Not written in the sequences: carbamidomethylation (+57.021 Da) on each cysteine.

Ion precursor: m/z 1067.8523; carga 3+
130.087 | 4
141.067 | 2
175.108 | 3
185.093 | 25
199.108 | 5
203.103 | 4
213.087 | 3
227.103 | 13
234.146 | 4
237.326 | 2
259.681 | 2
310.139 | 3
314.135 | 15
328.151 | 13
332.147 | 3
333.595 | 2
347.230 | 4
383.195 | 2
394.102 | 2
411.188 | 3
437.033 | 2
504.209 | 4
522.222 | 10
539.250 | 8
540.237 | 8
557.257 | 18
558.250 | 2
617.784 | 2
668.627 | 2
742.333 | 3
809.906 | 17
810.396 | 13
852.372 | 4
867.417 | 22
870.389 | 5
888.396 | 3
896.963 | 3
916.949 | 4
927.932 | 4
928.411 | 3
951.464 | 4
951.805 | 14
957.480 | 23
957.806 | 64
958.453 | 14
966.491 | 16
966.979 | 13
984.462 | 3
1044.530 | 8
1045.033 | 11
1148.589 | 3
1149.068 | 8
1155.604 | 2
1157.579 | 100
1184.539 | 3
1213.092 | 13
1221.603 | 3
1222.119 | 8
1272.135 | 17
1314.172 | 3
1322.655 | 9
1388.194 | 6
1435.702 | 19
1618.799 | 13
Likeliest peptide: TTEPETTQPEGVVVN(deam)GREEEQTAEEILSK (confidence 90%)
Protein: Beta-adducin (ADD2, P35612); Position in protein: 636-664; Organism: Homo sapiens
Fragment annotation: 234.146: y2 | 347.230: y3 | 1618.799: y14 | 809.906: y14++ | 867.417: y15++ | 916.949: y16++ | 966.491: y17++ | 1044.530: y19++ | 1157.579: y21++ | 1221.603: y22++ | 1272.135: y23++ | 1322.655: y24++ | 1435.702: y26++ | 203.103: b2 | 332.147: b3 | 888.396: b8 | 130.087: y1-NH3 | 957.480: y17-H2O++ | 1149.068: y21-NH3++ | 1213.092: y22-NH3++ | 185.093: b2-H2O | 314.135: b3-H2O | 411.188: b4-H2O | 540.237: b5-H2O | 742.333: b7-H2O | 870.389: b8-H2O | 175.108: a2 | 199.108: internal-EP-CO | 227.103: internal-EP | 310.139: internal-TEP-H2O | 328.151: internal-TEP | 383.195: internal-PEGV | 557.257: internal-PETTQ | 1045.033: y19++ 13C

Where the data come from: Organism: Homo sapiens. The experiment used HCD for fragmentation.